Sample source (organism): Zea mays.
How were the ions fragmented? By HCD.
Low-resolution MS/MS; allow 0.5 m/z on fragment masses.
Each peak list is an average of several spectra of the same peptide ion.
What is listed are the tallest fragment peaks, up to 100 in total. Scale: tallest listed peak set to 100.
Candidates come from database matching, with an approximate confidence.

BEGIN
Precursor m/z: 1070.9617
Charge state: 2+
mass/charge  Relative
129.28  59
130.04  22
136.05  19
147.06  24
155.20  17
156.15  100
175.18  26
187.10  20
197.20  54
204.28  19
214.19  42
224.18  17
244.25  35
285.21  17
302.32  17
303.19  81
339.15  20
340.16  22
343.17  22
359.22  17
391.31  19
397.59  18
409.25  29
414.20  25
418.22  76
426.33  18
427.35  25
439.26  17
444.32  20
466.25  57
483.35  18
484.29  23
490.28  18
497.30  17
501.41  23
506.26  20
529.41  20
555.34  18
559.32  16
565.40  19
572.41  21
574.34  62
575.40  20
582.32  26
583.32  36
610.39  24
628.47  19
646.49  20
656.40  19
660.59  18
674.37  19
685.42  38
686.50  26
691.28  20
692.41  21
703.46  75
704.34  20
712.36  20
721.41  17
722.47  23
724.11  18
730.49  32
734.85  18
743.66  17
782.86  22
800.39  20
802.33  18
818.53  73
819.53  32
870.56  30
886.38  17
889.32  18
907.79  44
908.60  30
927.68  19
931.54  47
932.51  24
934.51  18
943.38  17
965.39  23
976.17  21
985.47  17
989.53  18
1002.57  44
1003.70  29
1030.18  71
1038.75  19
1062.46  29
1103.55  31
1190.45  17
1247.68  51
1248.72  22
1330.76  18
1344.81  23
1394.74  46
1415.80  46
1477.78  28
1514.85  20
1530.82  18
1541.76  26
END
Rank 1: QIDSGVM(+15.99)M(+15.99)GSTALDEGVDFH
Assignment confidence: high
Mods: oxidation on M7 and oxidation on M8; Calculated mass: 2139.9089 Da; Matched intensity: 45%; Cleavages seen: 14 of 19; Residues whose order the peaks leave open: Q1-S4, G9-S10, G16-V17
Ions assigned: 156.15 y1 | 214.19 a2 | 224.18 b2-H2O | 285.21 y2-H2O | 303.19 y2 | 340.16 b3-NH3 | 418.22 y3 | 426.33 b4-H2O | 427.35 b4-NH3 | 444.32 b4 | 483.35 b5-H2O | 484.29 b5-NH3 | 501.41 b5 | 572.41 a6 | 574.34 y5 | 575.40 y5 iso1 | 582.32 b6-H2O | 583.32 b6-NH3 | 685.42 y6-H2O | 703.46 y6 | 704.34 y6 iso1 | 730.49 b7-NH3 | 800.39 y7-H2O | 818.53 y7 | 819.53 y7 iso1 | 931.54 y8 | 932.51 y8 iso1 | 934.51 b9-NH3 | 1002.57 y9 | 1003.70 y9 iso1 | 1103.55 y10 | 1247.68 y12 | 1248.72 y12 iso1 | 1394.74 y13 | 1541.76 y14